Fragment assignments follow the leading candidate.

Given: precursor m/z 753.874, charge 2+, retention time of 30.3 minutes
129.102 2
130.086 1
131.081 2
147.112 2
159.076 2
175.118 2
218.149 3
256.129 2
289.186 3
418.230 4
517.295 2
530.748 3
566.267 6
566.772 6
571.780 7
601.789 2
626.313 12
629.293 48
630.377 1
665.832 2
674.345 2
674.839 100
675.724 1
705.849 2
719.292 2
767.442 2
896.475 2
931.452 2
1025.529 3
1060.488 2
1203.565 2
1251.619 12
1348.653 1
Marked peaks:
147.112  y1 +K
218.149  y2 +A
289.186  y3 +A
418.230  y4 +E
517.295  y5 +V
630.377  y6 +L
767.442  y7 +H
896.475  y8 +Q[Deamidated]
1025.529  y9 +E
1251.619  y11 +PE
626.313  y11²⁺
674.839  y12²⁺ +P
159.076  b2 +SA
256.129  b3 +P
129.102  y1-H2O
130.086  y1-NH3
665.832  y12-H2O²⁺
131.081  a2
Peptide candidates:
* SAPPEEQ[Deamidated]HLVEAAK | very strong, 99%
Mods: deamidation on Q7
Chemical formula: C65H103N17O24
Theoretical neutral mass: 1505.7362 Da
Explained intensity: 64%
Protein: Inactive peptidyl-prolyl cis-trans isomerase FKBP6 (FKBP6, O75344)
Protein positions: 205-218
Taxon: Homo sapiens
Precursor neutral mass: 1505.733 Da
Stretches of unproven order: S1-A2, P4-E5

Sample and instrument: Sample source (organism): Homo sapiens. The protease used was trypsin. Fragmentation was done with HCD.